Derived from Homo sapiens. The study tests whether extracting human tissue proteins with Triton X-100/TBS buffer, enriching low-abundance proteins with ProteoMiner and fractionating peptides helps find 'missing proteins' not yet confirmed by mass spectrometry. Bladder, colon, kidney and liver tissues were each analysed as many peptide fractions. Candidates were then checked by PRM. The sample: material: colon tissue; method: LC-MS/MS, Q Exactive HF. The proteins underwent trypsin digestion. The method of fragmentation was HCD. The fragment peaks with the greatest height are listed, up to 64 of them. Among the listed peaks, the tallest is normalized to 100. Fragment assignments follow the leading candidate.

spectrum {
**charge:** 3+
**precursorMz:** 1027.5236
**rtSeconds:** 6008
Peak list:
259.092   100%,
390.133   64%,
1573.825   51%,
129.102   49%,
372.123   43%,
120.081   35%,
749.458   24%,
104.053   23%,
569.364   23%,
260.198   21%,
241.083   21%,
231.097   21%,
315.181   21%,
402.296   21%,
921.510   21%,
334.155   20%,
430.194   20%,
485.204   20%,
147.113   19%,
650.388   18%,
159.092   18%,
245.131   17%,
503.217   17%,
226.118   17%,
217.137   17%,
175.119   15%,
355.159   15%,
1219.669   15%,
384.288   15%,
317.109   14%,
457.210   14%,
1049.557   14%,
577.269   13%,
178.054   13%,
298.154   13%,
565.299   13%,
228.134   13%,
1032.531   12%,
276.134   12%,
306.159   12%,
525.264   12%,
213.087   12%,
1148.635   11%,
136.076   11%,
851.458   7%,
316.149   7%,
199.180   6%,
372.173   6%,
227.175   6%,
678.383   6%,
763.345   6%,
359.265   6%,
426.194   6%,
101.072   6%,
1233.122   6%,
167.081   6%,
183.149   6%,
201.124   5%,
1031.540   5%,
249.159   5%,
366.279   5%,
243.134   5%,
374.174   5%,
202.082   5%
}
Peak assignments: [(147.113, "y1"), (260.198, "y2"), (359.265, "y3"), (650.388, "y6"), (749.458, "y7"), (921.510, "y9"), (1049.557, "y10"), (1148.635, "y11"), (1219.669, "y12"), (1573.825, "y15"), (851.458, "y16^2"), (259.092, "b2"), (390.133, "b3"), (503.217, "b4"), (129.102, "y1-18"), (1032.531, "y10-17"), (241.083, "b2-18"), (372.123, "b3-18"), (485.204, "b4-18"), (231.097, "a2"), (199.180, "internal-LL-28"), (202.082, "internal-NS"), (217.137, "internal-ML-28"), (226.118, "internal-PQ"), (227.175, "internal-LL"), (228.134, "internal-LN"), (245.131, "internal-ML"), (306.159, "internal-FW-28"), (315.181, "internal-WK"), (316.149, "internal-SDI"), (317.109, "internal-NSD"), (334.155, "internal-FW"), (355.159, "internal-PQE"), (374.174, "internal-EML"), (430.194, "internal-LNSD"), (525.264, "internal-PQEAV"), (101.072, "imm Q"), (104.053, "imm M"), (120.081, "imm F"), (159.092, "imm W")]
Candidate: EEMLLNSDIFWKPQEAVQGDVGSFVLK at M+1 - 80% or EEMLLN[Deamidated]SDIFWKPQEAVQGDVGSFVLK - 10%
The 1 Da shift has two readings: isotope or deamidation.
Measured neutral mass: 3079.549 Da (M+1 peak)